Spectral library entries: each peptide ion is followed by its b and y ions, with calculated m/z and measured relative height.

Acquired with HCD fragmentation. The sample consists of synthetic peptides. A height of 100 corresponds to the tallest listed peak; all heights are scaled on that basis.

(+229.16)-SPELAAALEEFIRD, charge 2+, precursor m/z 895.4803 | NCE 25
[290.146,5%] <y2>
[317.202,100%] <b1>
[403.230,3%] <y3>
[543.298,21%] <b3>
[550.298,21%] <y4>
[656.382,14%] <b4>
[679.341,20%] <y5>
[727.419,15%] <b5>
[737.383,10%] <y13++>
[798.456,12%] <b6>
[808.384,7%] <y6>
[828.962,75%] <b13++>
[869.493,13%] <b7>
[921.468,6%] <y7>
[982.577,5%] <b8>
[992.505,7%] <y8>
[1063.542,9%] <y9>
[1111.620,14%] <b9>
[1134.579,8%] <y10>
[1240.662,10%] <b10>
[1247.663,12%] <y11>
[1473.758,39%] <y13>

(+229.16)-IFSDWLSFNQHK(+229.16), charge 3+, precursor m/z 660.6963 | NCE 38
[257.171,26%] <y2++>
[343.254,20%] <b1>
[376.276,77%] <y1>
[378.222,5%] <y4++>
[451.756,3%] <y5++>
[490.323,11%] <b2>
[495.272,5%] <y6++>
[513.335,52%] <y2>
[551.814,2%] <y7++>
[577.355,8%] <b3>
[641.393,10%] <y3>
[692.382,100%] <b4>
[755.436,13%] <y4>
[878.461,44%] <b5>
[902.505,6%] <y5>
[989.537,11%] <y6>
[991.545,15%] <b6>
[1078.577,10%] <b7>
[1102.621,2%] <y7>
[1339.688,2%] <b9>

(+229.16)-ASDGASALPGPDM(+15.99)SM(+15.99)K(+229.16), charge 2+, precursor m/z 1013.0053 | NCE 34
[301.207,19%] <b1>
[376.276,17%] <y1>
[388.239,9%] <b2>
[503.266,89%] <b3>
[523.311,5%] <y2>
[560.288,8%] <b4>
[562.270,7%] <y8++>
[610.343,5%] <y3>
[631.325,20%] <b5>
[718.357,21%] <b6>
[757.379,7%] <y4>
[789.394,61%] <b7>
[902.478,100%] <b8>
[969.458,3%] <y6>
[999.531,1%] <b9>
[1026.480,1%] <y7>
[1056.552,4%] <b10>
[1123.532,19%] <y8>
[1236.617,1%] <y9>
[1268.632,5%] <b12>

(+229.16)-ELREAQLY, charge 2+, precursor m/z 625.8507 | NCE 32
[182.081,21%] <y1>
[295.165,15%] <y2>
[359.213,21%] <b1>
[379.224,14%] <b4++>
[414.742,13%] <b5++>
[472.297,10%] <b2>
[478.772,100%] <b6++>
[535.314,55%] <b7++>
[628.398,4%] <b3>
[757.441,3%] <b4>
[779.405,6%] <y6>
[828.478,14%] <b5>
[892.489,37%] <y7>
[956.536,23%] <b6>
[1069.620,3%] <b7>

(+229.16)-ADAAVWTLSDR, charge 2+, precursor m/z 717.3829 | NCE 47
[175.119,100%] <y1>
[290.146,8%] <y2>
[301.207,16%] <b1>
[377.178,8%] <y3>
[416.234,73%] <b2>
[487.271,50%] <b3>
[490.262,6%] <y4>
[558.308,91%] <b4>
[591.310,6%] <y5>
[657.377,48%] <b5>
[777.389,5%] <y6>
[843.456,5%] <b6>
[876.457,2%] <y7>
[944.504,2%] <b7>
[947.495,2%] <y8>
[1018.532,10%] <y9>
[1133.559,1%] <y10>